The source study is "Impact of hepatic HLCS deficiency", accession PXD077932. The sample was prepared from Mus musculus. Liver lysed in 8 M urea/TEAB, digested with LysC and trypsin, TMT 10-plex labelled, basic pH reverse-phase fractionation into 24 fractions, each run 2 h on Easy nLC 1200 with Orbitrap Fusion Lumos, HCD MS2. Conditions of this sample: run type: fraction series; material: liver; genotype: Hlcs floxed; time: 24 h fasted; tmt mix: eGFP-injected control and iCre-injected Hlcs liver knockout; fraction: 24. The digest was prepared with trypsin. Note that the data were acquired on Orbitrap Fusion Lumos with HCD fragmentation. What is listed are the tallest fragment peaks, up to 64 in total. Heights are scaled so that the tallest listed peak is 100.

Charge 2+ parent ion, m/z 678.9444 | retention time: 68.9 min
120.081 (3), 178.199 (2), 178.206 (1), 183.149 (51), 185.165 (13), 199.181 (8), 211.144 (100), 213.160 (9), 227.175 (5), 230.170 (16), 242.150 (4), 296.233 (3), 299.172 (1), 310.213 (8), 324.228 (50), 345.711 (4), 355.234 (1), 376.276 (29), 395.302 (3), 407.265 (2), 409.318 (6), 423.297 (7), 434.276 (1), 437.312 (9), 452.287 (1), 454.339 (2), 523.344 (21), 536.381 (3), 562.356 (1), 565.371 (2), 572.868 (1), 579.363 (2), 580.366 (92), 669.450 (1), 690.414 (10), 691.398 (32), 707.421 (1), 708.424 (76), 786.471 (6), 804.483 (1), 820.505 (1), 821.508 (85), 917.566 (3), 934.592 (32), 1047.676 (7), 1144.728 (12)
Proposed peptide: VIPLIIQGFK(tmt) - 99%
Formula: C64[13C]4H114N13[15N]O14
Precursor mass error: -0.1 ppm
Share of listed intensity explained: 95%
Cleavages seen: 8 of 9
Protein's organism: Mus musculus
Observed mass: 1355.874 Da
Residues whose order the peaks leave open: V1-I2
Ion assignments:
immonium F: 120.081
internal IP-CO: 183.149
a2: 185.165
internal LI-CO: 199.181
internal IP: 211.144
b2: 213.160
internal LI: 227.175
tag ion: 230.170
internal IQ: 242.150
internal IQG: 299.172
b3: 310.213
internal IPL: 324.228
internal IIQ: 355.234
y1: 376.276
a4: 395.302
b4: 423.297
internal IPLI: 437.312
y2: 523.344
b5: 536.381
y3-H2O: 562.356
internal PLIIQ: 565.371
y8²⁺: 572.868
y3: 580.366
y4-H2O: 690.414
y4-NH3: 691.398
y4: 708.424
y5-NH3: 804.483
y5: 821.508
y6-NH3: 917.566
y6: 934.592
y7: 1047.676
y8: 1144.728